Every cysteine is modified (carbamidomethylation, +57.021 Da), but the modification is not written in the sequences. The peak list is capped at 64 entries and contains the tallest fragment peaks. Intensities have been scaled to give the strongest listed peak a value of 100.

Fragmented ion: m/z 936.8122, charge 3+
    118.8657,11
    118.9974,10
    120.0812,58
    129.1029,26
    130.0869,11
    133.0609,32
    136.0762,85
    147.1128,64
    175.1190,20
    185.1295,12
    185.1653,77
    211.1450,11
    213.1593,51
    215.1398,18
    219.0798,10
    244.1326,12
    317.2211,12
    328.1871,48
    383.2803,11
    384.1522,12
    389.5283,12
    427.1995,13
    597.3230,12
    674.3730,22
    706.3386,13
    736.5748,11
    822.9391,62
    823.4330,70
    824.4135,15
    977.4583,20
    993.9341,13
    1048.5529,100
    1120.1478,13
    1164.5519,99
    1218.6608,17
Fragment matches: 147.1128 is y1+ +K, 317.2211 is y3+ +AV, 674.3730 is y6+ +VEE, 1048.5529 is y9+ +LNF, 1218.6608 is y11+ +GL, 822.9391 is y15++, 213.1593 is b2+ +IV, 328.1871 is b3+ +D, 1164.5519 is b10+, 129.1029 is y1-H2O+, 130.0869 is y1-NH3+, 185.1653 is a2+, 427.1995 is int. PPMT, 120.0812 is imm(F), 136.0762 is imm(Y)
Ranking: {"IVDMGLDKEYPPMTGLLNFVEEAVK": "90%"}
Modifications: none | Monoisotopic mass: 2807.4125 Da | Mass error: +0.8 ppm | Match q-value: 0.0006 | From protein: Aspartate aminotransferase (Tb10.70.3710, Q38BN3) | Location: 58-82 | Precursor neutral mass: 2807.415 Da | Order not fixed by the main ion series: I1-V2, M4-Y10, P11-T14, G15-L16, L17-F19, V20-E22, A23-V24

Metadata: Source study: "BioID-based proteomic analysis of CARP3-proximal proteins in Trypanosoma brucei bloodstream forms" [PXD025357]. Sampled organism(s): Trypanosoma brucei. Sample conditions: material: cells; time: bloodstream form. The enzyme used for digestion was trypsin. MS instrument: Q Exactive. Fragment m/z values are singly charged equivalents where a charge could be assigned, and as recorded otherwise.